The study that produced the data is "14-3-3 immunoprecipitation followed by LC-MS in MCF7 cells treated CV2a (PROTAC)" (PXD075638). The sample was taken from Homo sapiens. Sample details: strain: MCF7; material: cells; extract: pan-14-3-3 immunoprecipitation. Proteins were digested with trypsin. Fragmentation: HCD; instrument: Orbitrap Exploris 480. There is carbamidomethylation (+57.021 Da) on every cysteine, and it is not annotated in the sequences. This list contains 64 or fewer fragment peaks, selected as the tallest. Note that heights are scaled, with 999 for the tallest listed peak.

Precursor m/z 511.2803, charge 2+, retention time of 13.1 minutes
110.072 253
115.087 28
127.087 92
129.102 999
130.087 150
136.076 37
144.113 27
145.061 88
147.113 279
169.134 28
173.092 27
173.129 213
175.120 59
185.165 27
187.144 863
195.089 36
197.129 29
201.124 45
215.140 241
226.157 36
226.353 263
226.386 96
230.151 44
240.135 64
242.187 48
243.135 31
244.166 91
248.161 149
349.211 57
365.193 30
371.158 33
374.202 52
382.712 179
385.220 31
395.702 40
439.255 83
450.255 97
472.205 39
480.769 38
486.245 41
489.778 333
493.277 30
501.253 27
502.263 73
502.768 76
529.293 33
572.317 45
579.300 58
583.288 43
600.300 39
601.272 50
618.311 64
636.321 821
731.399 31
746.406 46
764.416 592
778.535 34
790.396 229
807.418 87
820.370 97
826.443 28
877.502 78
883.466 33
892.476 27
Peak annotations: y1 +K 147.113, y2 +T 248.161, y3 +T 349.211, y4 +T 450.255, y5 +E 579.300, y6 +G 636.321, y7 +K 764.416, y7++ 382.712, y8 +L 877.502, y8++ 439.255, b1 +[+43.0058]-T 145.061, y1-H2O 129.102, y1-NH3 130.087, y6-H2O 618.311, y7-H2O 746.406, y7-NH3++ 374.202, b2-H2O 240.135, a2 230.151, p-NH3++ 502.768
Top hit: [+43.0058]-TLKGETTTK
ID confidence: 90%
Runners-up: n/a
PTMs: carbamylation on the N-terminus
Theoretical neutral mass: 1020.5451 Da
Precursor error: +0.9 ppm
Source protein: Immunoglobulin G-binding protein G (spg, P06654)
Organism: Streptococcus sp.
Neutral mass: 1020.546 Da